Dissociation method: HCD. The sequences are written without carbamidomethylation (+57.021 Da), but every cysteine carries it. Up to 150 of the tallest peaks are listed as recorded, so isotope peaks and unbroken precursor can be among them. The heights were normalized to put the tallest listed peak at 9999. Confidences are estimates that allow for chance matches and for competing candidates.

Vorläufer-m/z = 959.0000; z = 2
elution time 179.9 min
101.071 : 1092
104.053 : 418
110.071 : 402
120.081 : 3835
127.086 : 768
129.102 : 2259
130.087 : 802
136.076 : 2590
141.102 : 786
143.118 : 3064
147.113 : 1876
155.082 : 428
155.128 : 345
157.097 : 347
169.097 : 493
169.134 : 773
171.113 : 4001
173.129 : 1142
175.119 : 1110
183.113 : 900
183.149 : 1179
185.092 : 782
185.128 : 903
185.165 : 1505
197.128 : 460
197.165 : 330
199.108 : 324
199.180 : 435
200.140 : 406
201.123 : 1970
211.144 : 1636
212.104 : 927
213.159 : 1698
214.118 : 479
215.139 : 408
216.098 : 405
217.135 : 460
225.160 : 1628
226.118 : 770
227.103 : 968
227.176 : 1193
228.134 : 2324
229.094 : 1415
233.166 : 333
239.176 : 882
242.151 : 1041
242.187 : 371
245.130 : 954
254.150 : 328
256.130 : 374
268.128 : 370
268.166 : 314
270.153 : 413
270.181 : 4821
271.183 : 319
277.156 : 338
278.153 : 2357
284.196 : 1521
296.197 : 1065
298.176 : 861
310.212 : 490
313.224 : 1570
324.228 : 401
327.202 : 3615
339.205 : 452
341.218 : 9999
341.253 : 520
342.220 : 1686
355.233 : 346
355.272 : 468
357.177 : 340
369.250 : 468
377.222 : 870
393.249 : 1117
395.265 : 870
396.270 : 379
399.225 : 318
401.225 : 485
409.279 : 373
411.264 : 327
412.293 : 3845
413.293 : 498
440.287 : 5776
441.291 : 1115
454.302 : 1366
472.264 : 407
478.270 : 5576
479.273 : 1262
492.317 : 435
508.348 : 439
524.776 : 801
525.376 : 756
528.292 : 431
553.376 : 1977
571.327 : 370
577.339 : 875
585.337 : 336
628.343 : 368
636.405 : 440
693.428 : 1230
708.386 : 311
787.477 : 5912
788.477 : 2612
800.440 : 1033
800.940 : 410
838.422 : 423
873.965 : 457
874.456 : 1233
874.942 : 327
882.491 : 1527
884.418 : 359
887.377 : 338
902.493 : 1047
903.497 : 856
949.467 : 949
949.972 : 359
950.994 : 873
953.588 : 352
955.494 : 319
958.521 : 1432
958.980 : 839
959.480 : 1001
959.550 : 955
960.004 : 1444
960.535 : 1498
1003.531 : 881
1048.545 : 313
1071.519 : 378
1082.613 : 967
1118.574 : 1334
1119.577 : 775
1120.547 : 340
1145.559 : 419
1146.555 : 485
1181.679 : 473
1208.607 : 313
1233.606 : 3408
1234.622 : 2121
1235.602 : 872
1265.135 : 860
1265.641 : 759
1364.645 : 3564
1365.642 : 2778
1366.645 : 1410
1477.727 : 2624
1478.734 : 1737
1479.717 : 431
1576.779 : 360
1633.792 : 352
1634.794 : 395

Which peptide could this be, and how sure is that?
AVIGVLMDDTDPLVTVMK [probable, 90%]

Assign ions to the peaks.
y1 +K at 147.11; y2 +M at 278.15; y3 +V at 377.22; y4 +T at 478.27; y5 +V at 577.34; y7 +PL at 787.48; y10 +DTD at 1118.57; y11 +D at 1233.61; y12 +M at 1364.65; y13 +L at 1477.73; b2 +AV at 171.11; b3 +I at 284.20; b4 +G at 341.22; b5 +V at 440.29; b6 +L at 553.38; y1-H2O at 129.10; y1-NH3 at 130.09; a2 at 143.12; a4 at 313.22; a5 at 412.29; a6 at 525.38; internal-GV at 157.10; internal-VT-CO at 173.13; internal-VT-H2O at 183.11; internal-PL-CO at 183.15; internal-VI-CO at 185.17; internal-VT at 201.12; internal-PL at 211.14; internal-VI at 213.16; internal-LM-CO at 217.14; internal-LM at 245.13; internal-VIG at 270.18; internal-PLV at 310.21; internal-VIGV at 369.25; internal-GVLM at 401.23; imm(M) at 104.05; internal-VIG isotope at 271.18; b4 isotope at 342.22; a5 isotope at 413.29; b5 isotope at 441.29; y4 isotope at 479.27; y7 isotope at 788.48; y10 isotope at 1119.58; y12 isotope at 1365.64; y12 2nd isotope at 1366.65; y13 isotope at 1478.73